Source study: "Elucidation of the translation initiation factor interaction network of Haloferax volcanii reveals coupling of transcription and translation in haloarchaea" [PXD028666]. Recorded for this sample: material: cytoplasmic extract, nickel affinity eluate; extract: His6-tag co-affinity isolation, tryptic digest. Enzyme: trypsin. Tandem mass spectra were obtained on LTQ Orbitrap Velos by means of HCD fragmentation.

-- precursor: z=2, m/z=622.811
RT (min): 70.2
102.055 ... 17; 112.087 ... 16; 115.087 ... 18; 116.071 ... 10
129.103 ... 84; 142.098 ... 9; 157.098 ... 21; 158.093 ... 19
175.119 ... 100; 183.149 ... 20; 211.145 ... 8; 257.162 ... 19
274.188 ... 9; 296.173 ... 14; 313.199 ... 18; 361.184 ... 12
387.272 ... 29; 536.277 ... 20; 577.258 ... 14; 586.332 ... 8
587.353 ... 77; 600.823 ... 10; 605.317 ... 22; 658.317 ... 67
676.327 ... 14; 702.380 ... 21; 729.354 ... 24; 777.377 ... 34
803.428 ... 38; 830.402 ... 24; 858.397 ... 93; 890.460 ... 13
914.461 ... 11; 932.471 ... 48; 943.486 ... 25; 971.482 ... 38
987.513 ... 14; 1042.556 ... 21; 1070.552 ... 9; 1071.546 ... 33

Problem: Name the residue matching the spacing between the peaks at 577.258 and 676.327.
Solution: The peaks are 99.069 apart, matching valine (V) with residue mass 99.068.

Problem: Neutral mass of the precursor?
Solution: First m/z − 1.00728, then × 2: 1243.607 Da.

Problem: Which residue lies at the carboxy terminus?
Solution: Arginine, written R.

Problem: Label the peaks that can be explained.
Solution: 175.119 y1, 361.184 y3, 577.258 y5, 676.327 y6, 777.377 y7, 890.460 y8, 987.513 y9, 158.093 y1-NH3, 658.317 y6-H2O, 102.055 Imm-E, 112.087 Imm-R-NH3

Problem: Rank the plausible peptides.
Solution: AGEPLTVTDEGR
How sure: 0.99

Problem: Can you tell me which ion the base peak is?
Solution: The signal at m/z 175.119 corresponds to y1, namely the last residue (R), charge 1+.

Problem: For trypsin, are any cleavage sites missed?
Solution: Zero.

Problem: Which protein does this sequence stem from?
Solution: NUDIX domain-containing protein (JK351_12485, A0A8T5C3S2), residues 69 to 80 (not unique: other genes encoding it, 3).

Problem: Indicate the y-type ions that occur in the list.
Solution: y1, y3, y5, y6, y7, y8 and y9.